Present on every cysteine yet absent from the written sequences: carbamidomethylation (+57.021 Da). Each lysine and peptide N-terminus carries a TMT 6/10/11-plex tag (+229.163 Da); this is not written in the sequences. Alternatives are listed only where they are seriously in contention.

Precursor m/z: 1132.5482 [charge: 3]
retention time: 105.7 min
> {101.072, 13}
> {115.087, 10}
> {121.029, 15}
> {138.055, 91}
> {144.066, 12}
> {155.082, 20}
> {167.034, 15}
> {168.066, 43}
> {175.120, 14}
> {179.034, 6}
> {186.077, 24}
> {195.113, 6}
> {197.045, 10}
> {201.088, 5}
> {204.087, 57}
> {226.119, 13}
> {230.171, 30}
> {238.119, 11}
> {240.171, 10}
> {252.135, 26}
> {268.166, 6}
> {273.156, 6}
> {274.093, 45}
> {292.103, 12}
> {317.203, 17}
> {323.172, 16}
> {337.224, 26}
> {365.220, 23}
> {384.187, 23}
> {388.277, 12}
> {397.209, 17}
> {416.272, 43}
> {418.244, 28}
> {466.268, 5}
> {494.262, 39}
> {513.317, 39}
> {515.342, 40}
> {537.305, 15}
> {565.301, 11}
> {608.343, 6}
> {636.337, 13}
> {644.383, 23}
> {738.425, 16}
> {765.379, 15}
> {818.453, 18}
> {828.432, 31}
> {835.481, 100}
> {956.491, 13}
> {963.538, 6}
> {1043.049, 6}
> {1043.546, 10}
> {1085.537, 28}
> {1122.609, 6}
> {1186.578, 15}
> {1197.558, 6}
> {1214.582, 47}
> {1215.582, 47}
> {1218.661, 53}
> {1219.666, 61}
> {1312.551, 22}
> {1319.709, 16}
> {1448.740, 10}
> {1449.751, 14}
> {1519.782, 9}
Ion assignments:
175.12 y1
513.32 y4
738.43 y6
835.48 y7
418.24 y7++
963.54 y8
1218.66 y11
1319.71 y12
1448.74 y13
1519.78 y14
317.20 b1
416.27 b2
515.34 b3
644.38 b4
1312.55 b9
818.45 y7-NH3
828.43 b6-H3PO4
956.49 b7-H3PO4
1085.54 b8-H3PO4
1214.58 b9-H3PO4
388.28 a2
155.08 PG internal
195.11 PP internal
201.09 EA internal
226.12 QP internal
252.14 PPG internal
268.17 PGL internal
323.17 QPP internal
365.22 PPGL internal
384.19 PSAQ internal
397.21 PGLE internal
494.26 PPGLE internal
565.30 PPGLEA internal
101.07 imm Q
230.17 whole tag
1215.58 b9-H3PO4 M+1
1219.67 y11 M+1
1449.75 y13 M+1
Proposed peptide: SVVES[+79.9663]DQEEPPGLEAAETPSAQPPQPLQR - 99%
Chemical formula: C139[13C]4H229N37[15N]O55P
Monoisotopic mass: 3394.6133 Da
Precursor error: +2.8 ppm
Matched intensity: 66%
Cleavages seen: 14 of 28
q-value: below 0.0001
Source protein: Serine/threonine-protein kinase WNK2 (Wnk2, Q3UH66)
Protein's organism: Mus musculus
Order not shown by the fragments: S5-E9, P10-A15, P19-A21, P24-Q25, P26-Q28

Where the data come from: The specimen is from Mus musculus. Experimental condition: method: TMT labelled, phosphopeptide enrichment, LC-MS/MS. Protease for the digest: trypsin. Dissociation method: HCD.